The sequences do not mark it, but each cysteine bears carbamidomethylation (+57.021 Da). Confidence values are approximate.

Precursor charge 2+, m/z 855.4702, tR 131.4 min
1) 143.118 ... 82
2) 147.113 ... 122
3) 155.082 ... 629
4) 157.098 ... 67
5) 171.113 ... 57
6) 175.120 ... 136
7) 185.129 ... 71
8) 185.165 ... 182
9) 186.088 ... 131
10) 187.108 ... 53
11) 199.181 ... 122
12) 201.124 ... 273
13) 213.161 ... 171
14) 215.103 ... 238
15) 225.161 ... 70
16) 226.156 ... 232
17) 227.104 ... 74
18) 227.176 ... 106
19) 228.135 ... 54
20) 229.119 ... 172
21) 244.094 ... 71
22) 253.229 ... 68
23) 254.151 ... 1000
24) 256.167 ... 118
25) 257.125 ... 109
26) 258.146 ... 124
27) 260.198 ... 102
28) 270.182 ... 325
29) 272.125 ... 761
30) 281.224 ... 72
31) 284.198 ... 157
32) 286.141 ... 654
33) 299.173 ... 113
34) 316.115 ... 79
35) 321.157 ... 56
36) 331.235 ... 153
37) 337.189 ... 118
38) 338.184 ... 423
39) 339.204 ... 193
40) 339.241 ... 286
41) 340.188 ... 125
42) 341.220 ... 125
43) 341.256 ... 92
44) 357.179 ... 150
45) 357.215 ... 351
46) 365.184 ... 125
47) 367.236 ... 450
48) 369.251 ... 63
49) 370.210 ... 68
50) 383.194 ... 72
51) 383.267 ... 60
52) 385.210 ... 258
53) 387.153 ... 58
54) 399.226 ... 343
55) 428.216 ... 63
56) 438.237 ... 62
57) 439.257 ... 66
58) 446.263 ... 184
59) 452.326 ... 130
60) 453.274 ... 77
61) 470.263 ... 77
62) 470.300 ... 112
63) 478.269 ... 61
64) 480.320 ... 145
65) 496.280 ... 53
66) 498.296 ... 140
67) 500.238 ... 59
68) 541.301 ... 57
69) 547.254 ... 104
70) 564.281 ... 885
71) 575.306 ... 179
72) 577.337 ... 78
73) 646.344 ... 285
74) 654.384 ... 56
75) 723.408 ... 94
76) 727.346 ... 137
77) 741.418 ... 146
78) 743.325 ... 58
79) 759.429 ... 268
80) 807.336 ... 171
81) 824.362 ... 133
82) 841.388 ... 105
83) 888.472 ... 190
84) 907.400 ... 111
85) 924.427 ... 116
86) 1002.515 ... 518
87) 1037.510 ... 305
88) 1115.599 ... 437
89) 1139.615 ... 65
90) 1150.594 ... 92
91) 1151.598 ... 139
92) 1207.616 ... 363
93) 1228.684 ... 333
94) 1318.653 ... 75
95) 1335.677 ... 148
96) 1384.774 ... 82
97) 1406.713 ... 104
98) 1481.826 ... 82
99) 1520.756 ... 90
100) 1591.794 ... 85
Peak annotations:
* 147.113 = y1+
* 201.124 = a2+
* 229.119 = b2+
* 254.151 = PGV internal
* 260.198 = y2+
* 270.182 = GVL internal
* 316.115 = AED internal
* 331.235 = y3+
* 341.220 = LLN internal
* 357.179 = LNE internal
* 365.184 = b4-H2O+
* 367.236 = PGVL internal
* 383.194 = b4+
* 383.267 = GVLL internal
* 387.153 = AEDA internal
* 428.216 = NELA internal
* 446.263 = y4+
* 470.263 = LLNE internal
* 480.320 = PGVLL internal
* 575.306 = y5+
* 577.337 = b6-H2O+
* 646.344 = y6+
* 741.418 = y14++
* 759.429 = y7+
* 888.472 = y8+
* 1002.515 = y9+
* 1115.599 = y10+
* 1228.684 = y11+
* 1384.774 = y13+
* 1481.826 = y14+
First choice: VEPGVLLNELAEDALK (prob. 0.99)
Mods: none; Calculated mass: 1708.9247 Da; Bond coverage: 14 of 15; Taxon: Fusobacterium nucleatum; Precursor neutral mass: 1708.926 Da

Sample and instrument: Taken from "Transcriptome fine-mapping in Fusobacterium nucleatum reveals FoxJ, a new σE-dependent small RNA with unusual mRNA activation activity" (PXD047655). The biological source of the sample is Fusobacterium nucleatum subsp. nucleatum ATCC 23726. Recorded for this sample: strain: ATCC 23726; material: cells; genome: NZ_CP028109.1. Proteolytic enzyme: trypsin. The measurements used Orbitrap Fusion as the mass spectrometer and HCD for fragmentation.